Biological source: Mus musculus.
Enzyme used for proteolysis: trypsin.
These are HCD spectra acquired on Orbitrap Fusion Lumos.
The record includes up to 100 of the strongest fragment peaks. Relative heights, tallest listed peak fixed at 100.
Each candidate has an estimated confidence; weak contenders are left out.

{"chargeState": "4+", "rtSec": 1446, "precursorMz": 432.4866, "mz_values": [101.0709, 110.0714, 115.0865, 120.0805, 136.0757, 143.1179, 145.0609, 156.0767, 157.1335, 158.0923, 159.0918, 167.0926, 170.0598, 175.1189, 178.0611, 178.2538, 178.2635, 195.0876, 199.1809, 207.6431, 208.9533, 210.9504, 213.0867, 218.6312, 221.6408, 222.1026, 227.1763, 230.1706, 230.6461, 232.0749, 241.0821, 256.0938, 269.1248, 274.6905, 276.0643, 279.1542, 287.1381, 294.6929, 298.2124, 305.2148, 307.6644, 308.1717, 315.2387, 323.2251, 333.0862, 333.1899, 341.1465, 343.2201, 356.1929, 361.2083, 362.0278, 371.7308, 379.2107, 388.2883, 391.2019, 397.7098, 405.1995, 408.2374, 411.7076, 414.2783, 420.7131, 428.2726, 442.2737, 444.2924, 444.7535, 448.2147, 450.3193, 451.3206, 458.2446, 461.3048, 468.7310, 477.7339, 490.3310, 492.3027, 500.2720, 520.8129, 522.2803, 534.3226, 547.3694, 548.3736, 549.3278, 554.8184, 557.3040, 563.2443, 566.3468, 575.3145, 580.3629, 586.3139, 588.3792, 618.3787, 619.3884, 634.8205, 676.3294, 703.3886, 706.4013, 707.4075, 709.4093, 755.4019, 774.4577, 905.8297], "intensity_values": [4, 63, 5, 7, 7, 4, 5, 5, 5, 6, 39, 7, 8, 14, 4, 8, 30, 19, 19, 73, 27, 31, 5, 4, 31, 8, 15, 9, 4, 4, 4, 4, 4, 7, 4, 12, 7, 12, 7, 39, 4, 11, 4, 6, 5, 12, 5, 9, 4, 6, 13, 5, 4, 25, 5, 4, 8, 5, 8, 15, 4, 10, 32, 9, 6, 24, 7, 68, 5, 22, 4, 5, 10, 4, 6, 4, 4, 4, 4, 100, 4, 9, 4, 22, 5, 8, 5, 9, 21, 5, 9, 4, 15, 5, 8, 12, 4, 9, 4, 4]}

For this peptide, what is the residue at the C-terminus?
K, lysine.

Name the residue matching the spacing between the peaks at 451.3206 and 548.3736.
Gap of 97.0530 observed, consistent with residue mass 97.0528 for proline (P).

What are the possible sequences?
  IIAC[Carbamidomethyl]DGGGGALGHPK[TMTpro] (almost certain, 99%)

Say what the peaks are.
immonium H (110.0714), a2 (199.1809), b2 (227.1763), y2^2 (274.6905), b3 (298.2124), intact tag (305.2148), internal LGH (308.1717), internal C[Carbamidomethyl]DG (333.0862), y3^2 (343.2201), y4^2 (371.7308), internal ALGH (379.2107), y5^2 (428.2726), y1 (451.3206), b4 (458.2446), y7^2 (492.3027), y8^2 (520.8129), y2 (548.3736), y9^2 (549.3278)

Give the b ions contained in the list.
b2, b3 and b4.

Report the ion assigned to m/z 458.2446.
The ion observed at m/z 458.2446 is b4. It represents the first 4 residues (IIAC), charge 1+.

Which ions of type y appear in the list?
y1, y2, y3, y4, y5, y7, y8 and y9.